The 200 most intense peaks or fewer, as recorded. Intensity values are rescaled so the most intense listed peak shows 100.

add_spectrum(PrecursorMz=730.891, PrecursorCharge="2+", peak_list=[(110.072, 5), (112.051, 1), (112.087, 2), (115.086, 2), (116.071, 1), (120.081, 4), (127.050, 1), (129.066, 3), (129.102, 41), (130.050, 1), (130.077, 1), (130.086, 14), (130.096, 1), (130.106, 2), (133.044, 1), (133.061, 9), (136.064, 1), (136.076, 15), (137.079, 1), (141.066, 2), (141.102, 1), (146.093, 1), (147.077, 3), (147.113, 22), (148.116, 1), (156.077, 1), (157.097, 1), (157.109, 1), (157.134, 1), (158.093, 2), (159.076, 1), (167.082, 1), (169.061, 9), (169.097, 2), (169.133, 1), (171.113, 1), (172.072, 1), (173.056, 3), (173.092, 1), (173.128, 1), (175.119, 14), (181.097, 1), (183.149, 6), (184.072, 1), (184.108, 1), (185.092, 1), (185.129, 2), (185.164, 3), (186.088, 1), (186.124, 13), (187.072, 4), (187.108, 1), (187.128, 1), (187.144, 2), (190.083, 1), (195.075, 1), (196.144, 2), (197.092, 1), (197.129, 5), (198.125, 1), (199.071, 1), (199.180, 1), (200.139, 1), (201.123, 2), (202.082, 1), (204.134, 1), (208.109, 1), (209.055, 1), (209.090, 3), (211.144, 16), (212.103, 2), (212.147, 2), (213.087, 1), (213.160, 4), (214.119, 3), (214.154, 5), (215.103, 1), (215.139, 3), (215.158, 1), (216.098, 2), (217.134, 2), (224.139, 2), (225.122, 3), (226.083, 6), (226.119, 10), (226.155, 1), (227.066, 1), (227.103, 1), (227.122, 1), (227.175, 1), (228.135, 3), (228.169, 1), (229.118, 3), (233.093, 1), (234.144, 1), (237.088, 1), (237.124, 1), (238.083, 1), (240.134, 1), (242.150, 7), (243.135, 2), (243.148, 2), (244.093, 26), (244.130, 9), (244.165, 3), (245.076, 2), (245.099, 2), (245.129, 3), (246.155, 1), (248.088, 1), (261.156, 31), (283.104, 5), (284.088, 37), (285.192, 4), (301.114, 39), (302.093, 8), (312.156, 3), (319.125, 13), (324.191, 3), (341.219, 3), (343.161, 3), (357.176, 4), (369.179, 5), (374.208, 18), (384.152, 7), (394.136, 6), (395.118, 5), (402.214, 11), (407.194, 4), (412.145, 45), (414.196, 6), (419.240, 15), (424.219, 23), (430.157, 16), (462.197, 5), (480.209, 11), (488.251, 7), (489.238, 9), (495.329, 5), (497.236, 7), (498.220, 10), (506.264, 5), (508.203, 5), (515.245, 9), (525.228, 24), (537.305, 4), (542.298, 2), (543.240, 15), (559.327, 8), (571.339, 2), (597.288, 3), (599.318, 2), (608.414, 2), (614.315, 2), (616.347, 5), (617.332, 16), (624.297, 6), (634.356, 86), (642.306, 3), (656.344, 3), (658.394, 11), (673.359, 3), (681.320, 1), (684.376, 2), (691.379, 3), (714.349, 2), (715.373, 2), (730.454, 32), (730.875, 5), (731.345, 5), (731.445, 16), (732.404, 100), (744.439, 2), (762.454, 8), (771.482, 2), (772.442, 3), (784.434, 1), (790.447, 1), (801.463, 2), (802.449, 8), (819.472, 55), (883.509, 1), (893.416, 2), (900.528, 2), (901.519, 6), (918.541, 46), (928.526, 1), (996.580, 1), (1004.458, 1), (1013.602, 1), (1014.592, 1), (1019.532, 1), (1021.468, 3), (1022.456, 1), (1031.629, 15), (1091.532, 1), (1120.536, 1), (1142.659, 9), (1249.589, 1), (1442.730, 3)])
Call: EGDQLVGKPLYNK, confident, 99%
Modified residues: none
Theoretical neutral mass: 1459.7671 Da
Share of listed intensity explained: 59%
Cleavages seen: 10 of 12
Labelled peaks: 634.356 -> y5, 819.472 -> y7, 918.541 -> y8, 412.145 -> b4-H2O, 129.102 -> y1-H2O, 301.114 -> int GDQ, 284.088 -> b3-H2O, 261.156 -> y2, 244.093 -> int DQ, 525.228 -> b5-H2O, 424.219 -> y3, 147.113 -> y1, 374.208 -> int PLY, 617.332 -> y5-NH3, 211.144 -> int PL, 430.157 -> b4, 1031.629 -> y9, 543.240 -> b5, 136.076 -> imm. Y, 130.086 -> y1-NH3, 186.124 -> int GK, 515.245 -> a5, 244.130 -> y2-NH3, 169.061 -> b2-H2O, 1142.659 -> y10-NH3, 762.454 -> y6, 802.449 -> y7-NH3, 488.251 -> int PLYN, 242.150 -> int QL, 183.149 -> int PL-CO, 901.519 -> y8-NH3, 624.297 -> b6-H2O, 414.196 -> int GDQL, 214.154 -> int QL-CO, 357.176 -> int DQL, 407.194 -> y3-NH3, 213.160 -> int LV, 285.192 -> int VGK, 187.072 -> b2, 537.305 -> y4, 185.164 -> int LV-CO, 341.219 -> int QLV, 173.056 -> int GD, 642.306 -> b6, 243.148 -> y2-H2O, 614.315 -> a6, 216.098 -> int DQ-CO, 212.147 -> int PL M+1, 137.079 -> imm. Y M+1, 148.116 -> y1 M+1, 1014.592 -> y9-NH3, 226.155 -> int KP, 157.097 -> int VG, 159.076 -> a2, 681.320 -> b7-H2O, 215.158 -> int QL-CO M+1, 187.128 -> int GK M+1

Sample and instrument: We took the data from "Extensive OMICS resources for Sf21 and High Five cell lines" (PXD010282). Species in the dataset: Spodoptera frugiperda and Trichoplusia ni. Sample details: strain: Sf21; material: cells; extract: tryptic peptides, high pH reversed-phase prefractionated; method: MaxQuant Andromeda peak list, HCD FTMS. The enzyme used for digestion was trypsin. Multiply charged fragments may be listed at their singly charged m/z, since the data were charge-deconvoluted.